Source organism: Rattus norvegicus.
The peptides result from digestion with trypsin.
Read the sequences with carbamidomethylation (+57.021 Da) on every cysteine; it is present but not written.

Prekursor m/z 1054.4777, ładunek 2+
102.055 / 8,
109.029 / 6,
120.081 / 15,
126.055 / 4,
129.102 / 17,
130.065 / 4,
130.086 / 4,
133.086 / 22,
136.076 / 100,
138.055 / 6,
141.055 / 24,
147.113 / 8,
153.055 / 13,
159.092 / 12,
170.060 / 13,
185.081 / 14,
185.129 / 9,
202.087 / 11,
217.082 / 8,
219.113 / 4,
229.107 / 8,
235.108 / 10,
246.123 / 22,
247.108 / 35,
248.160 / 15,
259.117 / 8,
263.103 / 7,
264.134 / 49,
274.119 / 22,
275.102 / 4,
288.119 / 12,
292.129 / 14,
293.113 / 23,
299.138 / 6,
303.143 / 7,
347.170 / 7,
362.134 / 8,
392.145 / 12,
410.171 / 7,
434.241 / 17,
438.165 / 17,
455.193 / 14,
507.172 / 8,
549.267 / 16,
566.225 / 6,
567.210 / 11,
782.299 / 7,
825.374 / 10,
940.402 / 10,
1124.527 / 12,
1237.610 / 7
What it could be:
1) QYYESEALAIDFEDWTK | 99%
Modifications: none
Mass error: -0.6 ppm
Share of listed intensity explained: 68%
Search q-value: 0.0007
Protein: Corticosteroid-binding globulin (Serpina6, P31211)
Species: Rattus norvegicus
Observed mass: 2106.941 Da
Peak labels: Imm-E = 102.055, Imm-F = 120.081, y1-H2O = 129.102, y1-NH3 = 130.086, Imm-Y = 136.076, y1 = 147.113, Imm-W = 159.092, AL internal = 185.129, ES internal = 217.082, DF-CO internal = 235.108, y2 = 248.160, DF internal = 263.103, a2 = 264.134, b2-H2O = 274.119, b2-NH3 = 275.102, SEA internal = 288.119, b2 = 292.129, YE internal = 293.113, DFE internal = 392.145, y3 = 434.241, b3-NH3 = 438.165, b3 = 455.193, DFED internal = 507.172, y4 = 549.267, b4-H2O = 566.225, b4-NH3 = 567.210, b6-H2O = 782.299, y6 = 825.374, y7 = 940.402, y9 = 1124.527, y10 = 1237.610